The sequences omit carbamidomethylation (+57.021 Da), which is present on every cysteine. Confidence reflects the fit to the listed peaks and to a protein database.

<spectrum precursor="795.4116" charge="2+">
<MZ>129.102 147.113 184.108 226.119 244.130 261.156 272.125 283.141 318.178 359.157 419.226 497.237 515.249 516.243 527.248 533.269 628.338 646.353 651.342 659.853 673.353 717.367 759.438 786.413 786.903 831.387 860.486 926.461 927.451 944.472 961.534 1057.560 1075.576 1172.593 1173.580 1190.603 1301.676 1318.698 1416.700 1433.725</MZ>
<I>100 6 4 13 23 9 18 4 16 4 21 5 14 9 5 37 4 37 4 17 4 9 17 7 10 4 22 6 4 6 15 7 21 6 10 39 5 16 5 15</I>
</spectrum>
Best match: (ac)-NNKETTTLQKNQ(deam)K - 0.35; else (ac)-NNKETTTLQ(deam)KNQK - 0.35; else (ac)-NNKETTTLQKN(deam)QK - 0.25
These differ only in where the modification sits.
Ion assignments for the leading candidate: y1-H2O = 129.102 | y5 = 646.353 | y7 = 860.486 | y6 = 759.438 | y8 = 961.534 | precursor-NH3++ = 786.903 | precursor-H2O++ = 786.413 | b8 = 944.472 | y1 = 147.113 | b8-H2O = 926.461 | b8-NH3 = 927.451 | b7 = 831.387

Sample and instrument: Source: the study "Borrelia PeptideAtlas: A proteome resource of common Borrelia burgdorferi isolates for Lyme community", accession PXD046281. The analysed material came from Borreliella burgdorferi. Sample conditions: run type: fraction series; strain: B31-5A4; extract: total proteome, high pH reversed-phase fractionation; fraction: fraction 9.